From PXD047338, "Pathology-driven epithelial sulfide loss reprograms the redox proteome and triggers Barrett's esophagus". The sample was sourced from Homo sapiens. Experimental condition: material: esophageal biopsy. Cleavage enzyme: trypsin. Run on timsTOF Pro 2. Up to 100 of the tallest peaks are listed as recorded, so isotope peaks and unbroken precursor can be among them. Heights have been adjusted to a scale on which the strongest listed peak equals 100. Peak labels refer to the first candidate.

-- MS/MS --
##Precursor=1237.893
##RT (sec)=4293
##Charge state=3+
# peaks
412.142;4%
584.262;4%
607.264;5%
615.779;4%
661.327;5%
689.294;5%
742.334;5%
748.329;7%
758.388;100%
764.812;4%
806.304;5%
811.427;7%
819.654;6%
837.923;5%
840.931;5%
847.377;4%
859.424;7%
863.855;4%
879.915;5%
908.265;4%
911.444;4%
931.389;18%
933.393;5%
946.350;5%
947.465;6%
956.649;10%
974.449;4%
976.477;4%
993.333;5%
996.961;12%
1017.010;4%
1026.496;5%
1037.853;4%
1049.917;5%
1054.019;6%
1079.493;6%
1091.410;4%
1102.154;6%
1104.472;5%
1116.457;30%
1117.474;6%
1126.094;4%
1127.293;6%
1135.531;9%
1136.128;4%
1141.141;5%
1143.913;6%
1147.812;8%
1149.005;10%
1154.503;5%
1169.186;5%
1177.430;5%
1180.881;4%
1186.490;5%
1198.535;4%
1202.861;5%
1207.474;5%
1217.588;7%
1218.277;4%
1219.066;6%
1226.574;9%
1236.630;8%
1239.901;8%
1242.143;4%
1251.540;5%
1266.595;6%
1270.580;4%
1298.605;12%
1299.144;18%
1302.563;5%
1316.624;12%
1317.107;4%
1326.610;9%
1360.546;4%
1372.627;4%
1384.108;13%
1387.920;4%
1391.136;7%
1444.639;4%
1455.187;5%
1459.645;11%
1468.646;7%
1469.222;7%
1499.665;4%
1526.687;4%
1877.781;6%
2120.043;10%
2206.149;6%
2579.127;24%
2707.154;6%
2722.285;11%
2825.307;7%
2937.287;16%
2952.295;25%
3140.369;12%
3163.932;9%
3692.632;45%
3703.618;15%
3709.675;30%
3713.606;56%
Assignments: y5 at 661.327, y6 +P at 758.388, y7 +T at 859.424, y12 at 1316.624, y21^2 at 1135.531, y25^2 at 1298.605, y27^2 +GQ at 1391.136, y29^2 +GA at 1455.187, b10 at 931.389, b12 +GQ at 1116.457, y25-NH3 at 2579.127, y25-CH4SO^2 at 1266.595, b31-NH3 at 2937.287
Leading candidate: GQPGNAYDGAGQPSAAYLSM(ox)SQ(deam)GAVANANSTPPPYER (very low, 20%); or GQPGNAYDGAGQPSAAYLSM(ox)SQGAVANANSTPPPYER selected as M+1 (very low, 20%)
Precursor neutral mass: 3710.657 Da